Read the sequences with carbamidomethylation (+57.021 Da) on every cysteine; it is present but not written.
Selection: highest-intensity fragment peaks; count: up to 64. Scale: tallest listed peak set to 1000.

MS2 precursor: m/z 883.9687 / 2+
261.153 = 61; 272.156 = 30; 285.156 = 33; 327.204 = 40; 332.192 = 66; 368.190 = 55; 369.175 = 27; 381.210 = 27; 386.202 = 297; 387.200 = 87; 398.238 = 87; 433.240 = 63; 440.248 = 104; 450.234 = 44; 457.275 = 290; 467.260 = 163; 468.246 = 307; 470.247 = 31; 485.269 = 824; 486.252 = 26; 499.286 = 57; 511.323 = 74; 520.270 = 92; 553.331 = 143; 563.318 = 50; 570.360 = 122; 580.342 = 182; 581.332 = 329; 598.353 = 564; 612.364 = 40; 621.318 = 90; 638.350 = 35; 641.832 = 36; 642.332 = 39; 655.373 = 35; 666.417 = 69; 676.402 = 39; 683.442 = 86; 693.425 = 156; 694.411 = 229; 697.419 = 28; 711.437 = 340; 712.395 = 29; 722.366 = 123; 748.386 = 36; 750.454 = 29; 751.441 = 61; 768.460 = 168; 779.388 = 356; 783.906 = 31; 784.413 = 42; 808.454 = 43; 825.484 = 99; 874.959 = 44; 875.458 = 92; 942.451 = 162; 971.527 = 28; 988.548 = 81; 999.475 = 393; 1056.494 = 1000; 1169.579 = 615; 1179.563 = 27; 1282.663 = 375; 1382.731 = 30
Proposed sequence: SLANVILGGYGTTSTAGGK
Probability correct: 0.90
Chemical formula: C76H127N21O27 | Theoretical neutral mass: 1765.9210 Da | Precursor mass error: +1.0 ppm | Backbone bonds with an ion: 15 of 18 | Measured neutral mass: 1765.923 Da | Residues the ladder does not order: S1-L2, G17-K19
Identified fragments:
261.153 = 61 y(3); 272.156 = 30 b(3); 285.156 = 33 internal-ANV; 327.204 = 40 internal-NVI; 332.192 = 66 y(4); 368.190 = 55 b(4)-H2O; 369.175 = 27 b(4)-NH3; 381.210 = 27 n/a; 386.202 = 297 b(4); 387.200 = 87 n/a; 398.238 = 87 internal-LANV; 433.240 = 63 y(5); 440.248 = 104 n/a; 450.234 = 44 n/a; 457.275 = 290 a(5); 467.260 = 163 b(5)-H2O; 468.246 = 307 b(5)-NH3; 470.247 = 31 n/a; 485.269 = 824 b(5); 486.252 = 26 n/a; 499.286 = 57 n/a; 511.323 = 74 n/a; 520.270 = 92 y(6); 553.331 = 143 n/a; 563.318 = 50 n/a; 570.360 = 122 a(6); 580.342 = 182 b(6)-H2O; 581.332 = 329 b(6)-NH3; 598.353 = 564 b(6); 612.364 = 40 n/a; 621.318 = 90 y(7); 638.350 = 35 n/a; 641.832 = 36 y(14)(2+); 642.332 = 39 y(14)(2+) 13C; 655.373 = 35 n/a; 666.417 = 69 n/a; 676.402 = 39 n/a; 683.442 = 86 a(7); 693.425 = 156 b(7)-H2O; 694.411 = 229 b(7)-NH3; 697.419 = 28 n/a; 711.437 = 340 b(7); 712.395 = 29 n/a; 722.366 = 123 y(8); 748.386 = 36 y(16)(2+); 750.454 = 29 b(8)-H2O; 751.441 = 61 b(8)-NH3; 768.460 = 168 b(8); 779.388 = 356 y(9); 783.906 = 31 y(17)(2+); 784.413 = 42 y(17)(2+) 13C; 808.454 = 43 b(9)-NH3; 825.484 = 99 b(9); 874.959 = 44 precursor-H2O(2+); 875.458 = 92 precursor-NH3(2+); 942.451 = 162 y(10); 971.527 = 28 b(10)-NH3; 988.548 = 81 b(10); 999.475 = 393 y(11); 1056.494 = 1000 y(12); 1169.579 = 615 y(13); 1179.563 = 27 n/a; 1282.663 = 375 y(14); 1382.731 = 30 n/a

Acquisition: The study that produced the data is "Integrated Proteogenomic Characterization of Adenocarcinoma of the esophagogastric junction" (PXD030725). The sample material stems from Homo sapiens. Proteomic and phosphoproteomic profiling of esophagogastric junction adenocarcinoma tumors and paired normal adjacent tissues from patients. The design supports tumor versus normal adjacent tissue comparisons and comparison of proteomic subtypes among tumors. The sample: material: esophagogastric junction tissue. The peptides result from digestion with trypsin. Instrument = autoflex.